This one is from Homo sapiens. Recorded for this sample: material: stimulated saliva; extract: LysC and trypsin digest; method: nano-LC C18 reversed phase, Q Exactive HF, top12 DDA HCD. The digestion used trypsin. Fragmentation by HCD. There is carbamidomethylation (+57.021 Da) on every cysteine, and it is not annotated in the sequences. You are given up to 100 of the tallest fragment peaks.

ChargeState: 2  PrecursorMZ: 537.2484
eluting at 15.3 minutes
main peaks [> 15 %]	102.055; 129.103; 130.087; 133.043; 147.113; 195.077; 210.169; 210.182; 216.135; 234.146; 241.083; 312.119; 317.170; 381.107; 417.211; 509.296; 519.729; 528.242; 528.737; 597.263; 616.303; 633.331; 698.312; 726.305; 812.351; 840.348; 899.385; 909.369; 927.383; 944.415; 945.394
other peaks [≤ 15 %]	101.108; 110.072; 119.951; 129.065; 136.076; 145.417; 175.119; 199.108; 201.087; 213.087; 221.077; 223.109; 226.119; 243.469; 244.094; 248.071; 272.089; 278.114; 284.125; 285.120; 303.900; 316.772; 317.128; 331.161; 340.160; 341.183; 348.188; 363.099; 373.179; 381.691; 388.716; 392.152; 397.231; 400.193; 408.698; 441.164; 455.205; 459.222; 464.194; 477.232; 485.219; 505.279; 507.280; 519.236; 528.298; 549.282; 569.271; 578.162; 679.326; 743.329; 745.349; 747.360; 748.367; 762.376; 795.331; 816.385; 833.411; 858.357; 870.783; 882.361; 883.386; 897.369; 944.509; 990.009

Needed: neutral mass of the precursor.
M = (m/z − 1.00728) × 2 = 1072.482 Da.

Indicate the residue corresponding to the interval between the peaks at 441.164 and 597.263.
gap=156.099; residue=arginine (R); residue mass=156.101

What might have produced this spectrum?
(pyro)-QEAERENSK (prob. 99%)

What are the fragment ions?
imm. K = 101.108, imm. E = 102.055, y1-H2O = 129.103, y1-NH3 = 130.087, y1 = 147.113, internal-EA = 201.087, a2 = 213.087, y2-H2O = 216.135, y2 = 234.146, b2 = 241.083, internal-EN = 244.094, a3 = 284.125, b3 = 312.119, y5²⁺ = 317.170, y3-NH3 = 331.161, y3 = 348.188, y6-NH3²⁺ = 373.179, y6²⁺ = 381.691, internal-REN = 400.193, y7-NH3²⁺ = 408.698, y7²⁺ = 417.211, b4 = 441.164, y4-H2O = 459.222, b8²⁺ = 464.194, y4 = 477.232, parent-H2O²⁺ = 528.242, parent-NH3²⁺ = 528.737, a5 = 569.271, b5 = 597.263, y5-NH3 = 616.303, y5 = 633.331, a6 = 698.312, b6 = 726.305, y6-NH3 = 745.349, y6 = 762.376, a7 = 812.351, y7-NH3 = 816.385, y7 = 833.411, b7 = 840.348, a8 = 899.385, b8-H2O = 909.369, b8 = 927.383

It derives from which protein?
LIM domain only protein 7 (LMO7, Q8WWI1), residues 1265 to 1273.

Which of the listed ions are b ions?
b2, b3, b4, b5, b6, b7 and b8.

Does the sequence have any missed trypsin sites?
The number of missed sites is 1: after R5.

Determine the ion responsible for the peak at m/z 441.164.
Peak m/z 441.164 -> b4: the first 4 residues (QEAE), charge 1+.